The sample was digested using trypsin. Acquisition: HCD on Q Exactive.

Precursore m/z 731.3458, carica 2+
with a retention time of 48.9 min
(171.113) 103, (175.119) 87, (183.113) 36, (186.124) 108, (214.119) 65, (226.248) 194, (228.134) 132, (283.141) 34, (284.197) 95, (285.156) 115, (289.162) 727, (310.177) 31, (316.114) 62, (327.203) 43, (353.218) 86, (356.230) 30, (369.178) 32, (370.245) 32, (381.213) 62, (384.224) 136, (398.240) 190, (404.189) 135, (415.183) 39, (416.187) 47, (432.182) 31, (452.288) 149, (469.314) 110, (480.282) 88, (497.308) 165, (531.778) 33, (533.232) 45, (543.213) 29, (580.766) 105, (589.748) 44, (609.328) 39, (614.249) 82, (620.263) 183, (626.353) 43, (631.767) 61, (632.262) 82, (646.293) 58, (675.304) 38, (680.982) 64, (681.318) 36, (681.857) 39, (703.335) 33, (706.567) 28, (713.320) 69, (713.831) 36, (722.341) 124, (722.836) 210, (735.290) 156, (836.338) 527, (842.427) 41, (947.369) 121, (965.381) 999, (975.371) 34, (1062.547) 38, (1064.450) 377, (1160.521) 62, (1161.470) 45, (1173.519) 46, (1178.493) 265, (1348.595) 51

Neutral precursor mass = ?
Evaluating 2 × (m/z − 1.00728) gives 1460.677 Da.

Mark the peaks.
ion	m/z
y1	175.119
y2	289.162
y3	404.189
y4	533.232
y5	620.263
y6	735.290
y7	836.338
y8	965.381
y9	1064.450
y10	1178.493
y10++	589.748
y11++	646.293
y12	1348.595
b2	171.113
b3	284.197
b4	398.240
b5	497.308
b6	626.353
b8	842.427
b11	1173.519
y8-H2O	947.369
y10-NH3	1161.470
b4-NH3	381.213
b5-NH3	480.282
b6-NH3	609.328
a4	370.245
a5	469.314
precursor-H2O++	722.341
precursor-NH3++	722.836
int. NV-CO	186.124
int. NV	214.119
int. LN	228.134
int. GLN	285.156
int. LNV	327.203
int. GLNV	384.224

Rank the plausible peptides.
LGLNVETDSEN(deam)NR, probability 98%

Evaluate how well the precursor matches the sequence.
The expected m/z is 731.3444, making the error +1.9 ppm.

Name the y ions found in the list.
y1, y2, y3, y4, y5, y6, y7, y8, y9, y10, y11 and y12.

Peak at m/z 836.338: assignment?
Ion: y7. m/z: 836.338. Corresponds to the last 7 residues (TDSENNR), charge 1+.

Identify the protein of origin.
3-phosphoshikimate 1-carboxyvinyltransferase, chloroplastic (At2g45300, P05466), residues 137 to 149; number of other genes with the same peptide: 5.